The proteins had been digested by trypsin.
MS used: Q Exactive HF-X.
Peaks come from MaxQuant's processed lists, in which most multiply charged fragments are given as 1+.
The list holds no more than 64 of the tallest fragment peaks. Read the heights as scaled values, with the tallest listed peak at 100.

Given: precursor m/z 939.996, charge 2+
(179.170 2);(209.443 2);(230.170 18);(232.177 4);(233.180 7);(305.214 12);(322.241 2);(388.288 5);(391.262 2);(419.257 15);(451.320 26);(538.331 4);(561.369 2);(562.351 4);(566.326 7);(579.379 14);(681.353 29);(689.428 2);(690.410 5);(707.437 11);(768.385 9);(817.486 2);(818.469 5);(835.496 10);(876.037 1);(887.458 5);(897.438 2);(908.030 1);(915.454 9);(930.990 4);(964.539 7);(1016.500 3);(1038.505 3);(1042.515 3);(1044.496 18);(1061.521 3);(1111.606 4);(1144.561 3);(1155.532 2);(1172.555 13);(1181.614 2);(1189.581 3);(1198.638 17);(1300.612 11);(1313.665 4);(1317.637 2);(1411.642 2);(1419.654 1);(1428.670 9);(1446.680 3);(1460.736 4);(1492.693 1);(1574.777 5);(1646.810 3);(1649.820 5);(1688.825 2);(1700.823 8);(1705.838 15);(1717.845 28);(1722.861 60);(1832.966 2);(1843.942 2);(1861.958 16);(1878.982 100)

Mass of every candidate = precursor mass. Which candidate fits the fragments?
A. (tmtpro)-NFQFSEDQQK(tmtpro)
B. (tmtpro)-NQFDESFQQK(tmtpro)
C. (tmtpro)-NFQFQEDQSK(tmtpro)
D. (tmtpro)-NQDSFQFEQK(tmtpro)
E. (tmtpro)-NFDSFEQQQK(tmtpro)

Option E.

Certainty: confident
What each peak is:
mz,ion
305.214,cleaved tag
391.262,a1
419.257,b1
451.320,y1
538.331,a2
561.369,y2-H2O
562.351,y2-NH3
566.326,b2
579.379,y2
681.353,b3
689.428,y3-H2O
690.410,y3-NH3
707.437,y3
768.385,b4
817.486,y4-H2O
818.469,y4-NH3
835.496,y4
887.458,a5
897.438,b5-H2O
915.454,b5
930.990,precursor-H2O^2
964.539,y5
1016.500,a6
1044.496,b6
1111.606,y6
1144.561,a7
1155.532,b7-NH3
1172.555,b7
1181.614,y7-NH3
1198.638,y7
1300.612,b8
1313.665,y8
1411.642,b9-NH3
1428.670,b9
1460.736,y9
1878.982,precursor